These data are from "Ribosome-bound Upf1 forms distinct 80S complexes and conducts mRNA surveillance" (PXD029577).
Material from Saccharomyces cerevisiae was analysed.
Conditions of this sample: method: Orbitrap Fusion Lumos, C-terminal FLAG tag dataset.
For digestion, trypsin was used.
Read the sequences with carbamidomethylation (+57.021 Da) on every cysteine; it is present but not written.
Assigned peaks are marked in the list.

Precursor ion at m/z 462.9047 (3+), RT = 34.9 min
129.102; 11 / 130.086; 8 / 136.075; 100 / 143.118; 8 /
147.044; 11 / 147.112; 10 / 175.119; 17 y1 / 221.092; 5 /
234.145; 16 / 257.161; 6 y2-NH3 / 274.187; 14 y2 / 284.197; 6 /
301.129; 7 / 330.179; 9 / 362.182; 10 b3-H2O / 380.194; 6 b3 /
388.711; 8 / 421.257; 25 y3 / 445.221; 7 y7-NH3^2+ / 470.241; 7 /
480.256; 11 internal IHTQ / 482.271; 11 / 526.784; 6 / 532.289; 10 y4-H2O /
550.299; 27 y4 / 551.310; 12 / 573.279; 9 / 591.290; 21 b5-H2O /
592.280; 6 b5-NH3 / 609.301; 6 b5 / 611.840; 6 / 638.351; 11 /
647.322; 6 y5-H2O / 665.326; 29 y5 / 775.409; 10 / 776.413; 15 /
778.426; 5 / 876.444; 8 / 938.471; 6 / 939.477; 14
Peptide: EIHTQLDEFVR, 99%
Modifications: none
Chemical formula: C61H95N17O20
Bond coverage: 7 of 10
Precursor neutral mass: 1385.692 Da
Residues whose order the peaks leave open: E1-H3, T4-Q5